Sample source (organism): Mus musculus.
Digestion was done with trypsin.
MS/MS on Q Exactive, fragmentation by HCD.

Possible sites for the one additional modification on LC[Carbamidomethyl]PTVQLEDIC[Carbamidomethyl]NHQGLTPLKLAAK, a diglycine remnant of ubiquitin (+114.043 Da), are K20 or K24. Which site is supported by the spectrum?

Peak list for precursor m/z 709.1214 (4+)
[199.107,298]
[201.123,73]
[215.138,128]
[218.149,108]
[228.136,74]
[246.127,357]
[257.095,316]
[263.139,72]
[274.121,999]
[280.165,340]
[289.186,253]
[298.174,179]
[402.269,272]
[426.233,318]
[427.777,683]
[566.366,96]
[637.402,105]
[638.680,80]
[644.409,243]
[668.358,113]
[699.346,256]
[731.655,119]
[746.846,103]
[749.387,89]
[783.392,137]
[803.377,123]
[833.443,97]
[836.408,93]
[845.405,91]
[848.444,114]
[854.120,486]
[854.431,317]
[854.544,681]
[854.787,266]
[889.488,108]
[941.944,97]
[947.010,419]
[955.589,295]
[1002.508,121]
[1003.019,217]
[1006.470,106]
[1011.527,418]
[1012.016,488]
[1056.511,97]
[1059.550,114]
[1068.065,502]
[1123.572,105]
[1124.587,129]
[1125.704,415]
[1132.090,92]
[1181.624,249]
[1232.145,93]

The signal assigned to y2 at 218.149, y3 at 289.186 and y4 at 402.269 is compatible with K20 and not with K24. The location is K20: LC[Carbamidomethyl]PTVQLEDIC[Carbamidomethyl]NHQGLTPLK[GG]LAAK.

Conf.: confident
Peak annotations: 218.15: y2 +AK | 289.19: y3 +A | 402.27: y4 +L | 644.41: y5 +K[GG] | 854.54: y7 +PL | 427.78: y7++ | 955.59: y8 +T | 1125.70: y10 +GL | 889.49: y15++ | 947.01: y16++ +D | 1011.53: y17++ +E | 1068.07: y18++ +L | 1132.09: y19++ +Q | 1181.62: y20++ +V | 1232.15: y21++ +T | 854.12: y22+++ +P | 274.12: b2 +LC[Carbamidomethyl] | 699.35: b6 | 1056.51: b9 +LED | 201.12: y2-NH3 | 1002.51: y17-H2O++ | 1003.02: y17-NH3++ | 1059.55: y18-NH3++ | 1123.57: y19-NH3++ | 246.13: a2 | 199.11: int. PT | 215.14: int. LT | 228.14: int. VQ | 280.17: int. PTV-H2O | 298.17: int. PTV | 426.23: int. PTVQ | 566.37: int. PLK[GG]L | 637.40: int. PLK[GG]LA | 668.36: int. PTVQLE